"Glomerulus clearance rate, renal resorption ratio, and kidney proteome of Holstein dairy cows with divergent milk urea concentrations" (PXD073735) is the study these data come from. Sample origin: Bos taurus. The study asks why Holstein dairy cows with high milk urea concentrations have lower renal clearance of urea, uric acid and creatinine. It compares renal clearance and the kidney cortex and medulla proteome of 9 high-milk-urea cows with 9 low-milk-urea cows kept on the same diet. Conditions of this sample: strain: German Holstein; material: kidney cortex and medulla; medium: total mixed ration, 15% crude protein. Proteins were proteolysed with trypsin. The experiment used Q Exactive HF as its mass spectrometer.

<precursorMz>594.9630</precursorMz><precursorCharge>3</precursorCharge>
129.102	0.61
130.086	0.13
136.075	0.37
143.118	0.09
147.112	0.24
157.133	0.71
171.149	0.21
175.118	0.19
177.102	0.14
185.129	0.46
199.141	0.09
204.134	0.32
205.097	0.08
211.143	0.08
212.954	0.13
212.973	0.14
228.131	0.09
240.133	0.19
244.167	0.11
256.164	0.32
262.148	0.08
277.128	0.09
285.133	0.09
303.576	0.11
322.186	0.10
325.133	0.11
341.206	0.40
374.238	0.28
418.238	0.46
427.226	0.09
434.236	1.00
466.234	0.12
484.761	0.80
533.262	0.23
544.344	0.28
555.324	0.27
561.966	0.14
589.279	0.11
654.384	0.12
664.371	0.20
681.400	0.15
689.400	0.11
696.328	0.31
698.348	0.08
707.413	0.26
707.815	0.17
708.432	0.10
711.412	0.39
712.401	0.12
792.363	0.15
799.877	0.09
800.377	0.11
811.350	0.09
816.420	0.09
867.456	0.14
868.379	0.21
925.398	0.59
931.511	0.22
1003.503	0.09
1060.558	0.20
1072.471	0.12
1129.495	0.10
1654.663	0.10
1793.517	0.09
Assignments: 175.118 is y1; 262.148 is y2; 418.238 is y4; 533.262 is y5; 696.328 is y6; 811.350 is y7; 868.379 is y8; 925.398 is y9; 1072.471 is y10; 1129.495 is y11; 555.324 is b7; 654.384 is b8; 711.412 is b9; 211.143 is b2-NH3; 589.279 is precursor-NH3^3; 228.131 is internal-VAG; 136.075 is imm Y
Call: KVAGAGAVGFGGDYDGVSR
Probability correct: 0.99
Mods: none
Chemical formula: C77H119N23O26
Calculated monoisotopic mass: 1781.8697 Da
Precursor error: -1.4 ppm
Matched intensity: 27%
Cleavages seen: 11 of 18
From protein: Dipeptidase 1 (DPEP1, Q3SZM7)
Organism: Bos taurus